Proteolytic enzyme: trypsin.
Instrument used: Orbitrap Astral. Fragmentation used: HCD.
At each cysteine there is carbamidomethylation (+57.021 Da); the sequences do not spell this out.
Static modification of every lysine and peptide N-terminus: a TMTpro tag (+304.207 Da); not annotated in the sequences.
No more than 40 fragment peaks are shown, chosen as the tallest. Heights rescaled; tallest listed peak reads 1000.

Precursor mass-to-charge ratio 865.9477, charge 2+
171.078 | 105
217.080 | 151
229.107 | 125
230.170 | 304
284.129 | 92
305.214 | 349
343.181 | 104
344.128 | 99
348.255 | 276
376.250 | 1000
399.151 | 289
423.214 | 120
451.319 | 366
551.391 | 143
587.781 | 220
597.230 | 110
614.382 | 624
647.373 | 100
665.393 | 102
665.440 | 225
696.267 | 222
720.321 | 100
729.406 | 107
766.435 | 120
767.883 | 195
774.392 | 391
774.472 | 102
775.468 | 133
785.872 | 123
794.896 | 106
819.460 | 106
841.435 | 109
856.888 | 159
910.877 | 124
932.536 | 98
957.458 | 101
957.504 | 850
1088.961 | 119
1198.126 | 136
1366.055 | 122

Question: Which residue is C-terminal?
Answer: K, lysine.

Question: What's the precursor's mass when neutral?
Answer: Multiplying (m/z − 1.00728) by 2 gives a neutral mass of 1729.881 Da.

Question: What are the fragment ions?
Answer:
y1 +K 451.319
y2 +Y 614.382
y3 +D 729.406
y5 +PM 957.504
b1 +A 376.250
b5 774.392
a1 348.255
internal DPM 344.128
internal PGED 399.151
cleaved tag 305.214

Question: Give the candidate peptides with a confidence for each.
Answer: APGEDPMDYK
Conf.: secure, 99%

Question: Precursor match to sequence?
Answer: theoretical_mz=865.9494; error=-1.9 ppm.

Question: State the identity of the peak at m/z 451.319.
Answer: You are looking at y1 at m/z 451.319, which corresponds to the last residue (K), charge 1+.